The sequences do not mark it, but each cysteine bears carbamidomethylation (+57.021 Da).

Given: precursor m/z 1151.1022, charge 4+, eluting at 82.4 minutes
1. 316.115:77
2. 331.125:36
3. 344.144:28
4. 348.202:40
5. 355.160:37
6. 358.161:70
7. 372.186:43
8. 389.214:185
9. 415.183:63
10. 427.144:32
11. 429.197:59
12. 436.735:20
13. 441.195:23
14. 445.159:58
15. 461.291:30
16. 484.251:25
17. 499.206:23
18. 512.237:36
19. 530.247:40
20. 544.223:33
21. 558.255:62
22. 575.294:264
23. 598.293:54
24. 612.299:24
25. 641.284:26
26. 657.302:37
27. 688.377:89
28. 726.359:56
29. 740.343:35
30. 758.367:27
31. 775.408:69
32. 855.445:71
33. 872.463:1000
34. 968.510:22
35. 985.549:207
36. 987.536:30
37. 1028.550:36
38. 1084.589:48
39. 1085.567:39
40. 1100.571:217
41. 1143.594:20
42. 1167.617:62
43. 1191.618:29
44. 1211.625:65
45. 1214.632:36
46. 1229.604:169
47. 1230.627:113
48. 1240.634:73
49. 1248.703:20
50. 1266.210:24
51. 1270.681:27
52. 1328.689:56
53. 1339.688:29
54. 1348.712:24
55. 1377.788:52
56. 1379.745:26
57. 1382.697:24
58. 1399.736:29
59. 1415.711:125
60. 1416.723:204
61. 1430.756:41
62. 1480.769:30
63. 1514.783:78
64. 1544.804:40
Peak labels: y3 +NQK = 389.214; y4 +W = 575.294; y5 +L = 688.377; y6 +S = 775.408; y7 +P = 872.463; y7²⁺ = 436.735; y8 +L = 985.549; y9 +D = 1100.571; y10 +E = 1229.604; y11 +V = 1328.689; y12 +S = 1415.711; y13 +V = 1514.783; b4 = 415.183; b5 +E = 544.223; b6 +L = 657.302; b7 +T = 758.367; b17²⁺ = 1028.550; y3-NH3 = 372.186; y7-NH3 = 855.445; y8-NH3 = 968.510; y20-H2O²⁺ = 1143.594; b7-H2O = 740.343; int(EAD) = 316.115; int(SNE) = 331.125; int(VED) = 344.144; int(PLH) = 348.202; int(DEL) = 358.161; int(ADEL) = 429.197; int(EADE) = 445.159; int(PSLWNQ) = 726.359; y12 13C = 1416.723
Top hit: VEADELTYPLHIIIRYEIEKAIFSNEVSVEDLPSLWNQK
Match probability: 90%
Alternative assignments: none
Chemical formula: C211H326N50O65; Calculated mass: 4600.3741 Da; Cleavages seen: 16 of 38; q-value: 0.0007; Measured neutral mass: 4600.380 Da

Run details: Digest: trypsin.